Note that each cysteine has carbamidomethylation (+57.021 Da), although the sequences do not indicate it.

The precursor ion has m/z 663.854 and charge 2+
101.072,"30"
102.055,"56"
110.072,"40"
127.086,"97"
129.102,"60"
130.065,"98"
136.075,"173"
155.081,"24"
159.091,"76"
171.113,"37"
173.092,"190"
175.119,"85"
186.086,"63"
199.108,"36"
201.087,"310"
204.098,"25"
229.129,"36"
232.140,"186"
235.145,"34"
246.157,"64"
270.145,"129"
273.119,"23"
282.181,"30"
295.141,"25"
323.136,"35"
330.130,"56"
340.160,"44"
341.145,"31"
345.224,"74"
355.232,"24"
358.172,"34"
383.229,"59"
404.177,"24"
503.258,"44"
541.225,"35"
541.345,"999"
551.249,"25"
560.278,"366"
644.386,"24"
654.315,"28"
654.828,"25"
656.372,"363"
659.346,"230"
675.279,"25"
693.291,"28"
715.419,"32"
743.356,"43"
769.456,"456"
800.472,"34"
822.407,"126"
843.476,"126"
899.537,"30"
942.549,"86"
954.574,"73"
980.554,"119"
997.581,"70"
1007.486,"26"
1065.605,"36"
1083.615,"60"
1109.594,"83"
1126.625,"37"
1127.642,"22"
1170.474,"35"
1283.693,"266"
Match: AEEGK(carb)LDPVIGR (prob. 90%)
PTMs: carbamylation on K5
Explained intensity: 53%
Bonds covered: 8 of 11
Species: Pseudomonas aeruginosa
Residues the ladder does not order: A1-E2, G4-K5, P8-V9
Peak assignments:
immonium E: 102.055
internal-IG: 171.113
a2: 173.092
y1: 175.119
b2: 201.087
internal-GK(carb): 229.129
y2: 232.140
b3: 330.130
internal-EGK(carb)-H2O: 340.160
y3: 345.224
internal-EGK(carb): 358.172
b5-NH3: 541.225
y5: 541.345
b6-NH3: 654.315
y6: 656.372
y7: 769.456
y9-NH3: 980.554
y9: 997.581
y10-NH3: 1109.594
y10: 1126.625

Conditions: Taxon: Pseudomonas aeruginosa BWHPSA046. Sample conditions: strain: PAO1; material: total cell lysate; extract: streptavidin enrichment of desthiobiotin-clicked proteins. Digestion was done with trypsin. The experiment used Q Exactive Plus as its mass spectrometer. Where isotope peaks gave a fragment's charge, it was converted to its singly charged m/z.